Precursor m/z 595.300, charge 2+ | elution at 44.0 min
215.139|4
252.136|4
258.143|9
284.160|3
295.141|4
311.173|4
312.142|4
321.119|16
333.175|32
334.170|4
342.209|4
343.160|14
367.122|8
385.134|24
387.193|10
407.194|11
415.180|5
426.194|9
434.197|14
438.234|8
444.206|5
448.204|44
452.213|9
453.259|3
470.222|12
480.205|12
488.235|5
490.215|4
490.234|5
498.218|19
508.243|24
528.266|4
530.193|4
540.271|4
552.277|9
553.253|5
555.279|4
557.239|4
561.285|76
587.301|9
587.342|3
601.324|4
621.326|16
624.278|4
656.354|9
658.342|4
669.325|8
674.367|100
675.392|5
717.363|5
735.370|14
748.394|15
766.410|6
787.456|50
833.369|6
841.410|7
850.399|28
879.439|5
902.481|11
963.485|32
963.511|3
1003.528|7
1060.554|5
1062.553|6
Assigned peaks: 674.367 y6, 561.285 y5, 787.456 y7, 448.204 y4, 333.175 y3, 385.134 b4-H2O, 498.218 b5-H2O, 902.481 y8, 656.354 y6-H2O, 258.143 y2-H2O, 1003.528 y9, 415.180 int. LDGE, 1060.554 y10
Proposed sequence: EGTDLLLDGEK - 0.99
Modifications: none
Chemical formula: C50H84N12O21
Calculated monoisotopic mass: 1188.5874 Da
Share of listed intensity explained: 49%
Bonds covered: 8 of 10
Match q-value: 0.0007
Neutral mass: 1188.585 Da
Likely interfering peptide: QVLDNLTMEK (2+), giving 407.194 y3, 508.243 y4, 621.326 y5, 735.370 y6, 850.399 y7, 963.485 y8, 1062.553 y9

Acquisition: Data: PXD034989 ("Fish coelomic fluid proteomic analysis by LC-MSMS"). Digestion: trypsin. Data were collected on timsTOF Pro.